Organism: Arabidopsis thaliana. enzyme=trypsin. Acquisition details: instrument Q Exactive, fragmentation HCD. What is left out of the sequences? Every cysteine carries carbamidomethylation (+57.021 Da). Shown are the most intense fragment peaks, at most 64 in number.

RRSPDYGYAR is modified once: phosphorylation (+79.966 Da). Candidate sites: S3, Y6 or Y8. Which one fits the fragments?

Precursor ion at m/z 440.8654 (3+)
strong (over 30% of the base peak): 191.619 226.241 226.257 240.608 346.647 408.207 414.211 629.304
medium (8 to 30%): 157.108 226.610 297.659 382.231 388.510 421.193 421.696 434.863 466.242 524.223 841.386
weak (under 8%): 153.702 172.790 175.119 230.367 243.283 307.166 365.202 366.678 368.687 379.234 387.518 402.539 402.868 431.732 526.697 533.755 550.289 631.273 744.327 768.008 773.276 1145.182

The position is S3, as in RRS(ph)PDYGYAR. When tested against b(3)²⁺ at 240.608, b(5)²⁺ at 346.647 and y(5) at 629.304, the placement at S3 holds and the placement at Y6 does not. Supporting ion data: b(3)²⁺ at 240.608, b(5)²⁺ at 346.647 and y(5) at 629.304. Fit: S3, not Y8.

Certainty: 99%
Annotated peaks: 157.108 is b(2)²⁺ | 175.119 is y(1) | 191.619 is b(3)-H3PO4²⁺ | 240.608 is b(3)²⁺ | 297.659 is b(5)-H3PO4²⁺ | 346.647 is b(5)²⁺ | 382.231 is b(3)-H3PO4 | 408.207 is precursor-H3PO4³⁺ | 421.193 is y(7)²⁺ | 434.863 is precursor-H2O³⁺ | 466.242 is y(4) | 533.755 is y(9)-H3PO4²⁺ | 629.304 is y(5) | 744.327 is y(6) | 841.386 is y(7)